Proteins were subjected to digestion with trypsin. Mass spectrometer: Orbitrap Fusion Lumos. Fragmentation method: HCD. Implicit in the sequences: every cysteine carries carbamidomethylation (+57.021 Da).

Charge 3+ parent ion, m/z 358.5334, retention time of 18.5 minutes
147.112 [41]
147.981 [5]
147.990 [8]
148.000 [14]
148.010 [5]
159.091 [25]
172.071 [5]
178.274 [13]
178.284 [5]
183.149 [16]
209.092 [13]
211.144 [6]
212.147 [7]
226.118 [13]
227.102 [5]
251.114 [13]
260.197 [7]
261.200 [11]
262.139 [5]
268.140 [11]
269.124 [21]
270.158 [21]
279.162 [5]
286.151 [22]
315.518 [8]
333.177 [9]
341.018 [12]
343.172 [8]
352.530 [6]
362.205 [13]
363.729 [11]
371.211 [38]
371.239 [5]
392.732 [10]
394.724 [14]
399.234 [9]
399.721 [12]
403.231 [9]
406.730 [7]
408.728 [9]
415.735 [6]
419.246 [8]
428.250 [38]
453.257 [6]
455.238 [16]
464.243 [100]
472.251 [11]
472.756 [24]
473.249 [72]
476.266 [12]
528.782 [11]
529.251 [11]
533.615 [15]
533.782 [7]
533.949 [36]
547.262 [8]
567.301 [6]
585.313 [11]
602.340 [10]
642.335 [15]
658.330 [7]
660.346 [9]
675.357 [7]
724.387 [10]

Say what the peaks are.
147.11 y1; 159.09 Imm-W; 262.14 y2; 268.14 b2-H2O; 269.12 b2-NH3; 286.15 b2; 315.52 y7³⁺; 333.18 y3; 343.17 int. RAD; 352.53 p-H2O³⁺; 362.21 b5-H2O²⁺; 371.21 b5²⁺; 371.24 a3; 394.72 y6²⁺; 399.23 b3; 406.73 b6²⁺; 455.24 b7-H2O²⁺; 464.24 b7²⁺; 472.25 y4-NH3; 529.25 int. WRAD; 567.30 b4-H2O; 585.31 b4; 658.33 y5-NH3; 675.36 y5; 724.39 b5-NH3

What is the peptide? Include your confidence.
ERLWRADK (prob. 0.99)